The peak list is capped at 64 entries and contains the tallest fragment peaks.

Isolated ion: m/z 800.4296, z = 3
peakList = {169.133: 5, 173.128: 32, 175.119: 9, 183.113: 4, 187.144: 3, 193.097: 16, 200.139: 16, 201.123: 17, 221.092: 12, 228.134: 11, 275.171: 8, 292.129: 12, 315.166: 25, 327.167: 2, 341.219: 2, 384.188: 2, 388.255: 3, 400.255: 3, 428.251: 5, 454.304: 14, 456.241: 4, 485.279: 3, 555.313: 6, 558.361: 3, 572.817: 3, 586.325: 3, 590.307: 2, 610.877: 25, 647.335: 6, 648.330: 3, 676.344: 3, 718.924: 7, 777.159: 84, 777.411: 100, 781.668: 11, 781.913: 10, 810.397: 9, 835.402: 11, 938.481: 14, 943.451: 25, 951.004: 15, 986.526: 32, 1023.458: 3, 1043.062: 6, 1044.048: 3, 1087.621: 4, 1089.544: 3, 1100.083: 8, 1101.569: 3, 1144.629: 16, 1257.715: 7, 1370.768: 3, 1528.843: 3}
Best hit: SLNIADQEGTLLGKGDTQGLLGAK (90%)
Modifications: none | Calculated monoisotopic mass: 2398.2704 Da | Mass error: -1.4 ppm | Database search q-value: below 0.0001 | Protein's organism: Mus musculus | Precursor neutral mass: 2398.267 Da
Fragment matches: 275.171 is y3 | 388.255 is y4 | 558.361 is y6 | 1144.629 is y12 | 572.817 is y12(2+) | 1257.715 is y13 | 951.004 is y19(2+) | 986.526 is y20(2+) | 1043.062 is y21(2+) | 1100.083 is y22(2+) | 201.123 is b2 | 315.166 is b3 | 428.251 is b4 | 200.139 is y2-H2O | 183.113 is b2-H2O | 173.128 is a2 | 400.255 is a4 | 341.219 is internal LNI

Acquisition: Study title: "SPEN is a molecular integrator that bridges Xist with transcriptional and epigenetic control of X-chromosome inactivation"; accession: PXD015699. Organism(s): Mus musculus. Experimental condition: material: nuclear extract; extract: GFP-trap immunoprecipitate. Digest: trypsin. Recorded with HCD fragmentation (instrument: Q Exactive HF-X).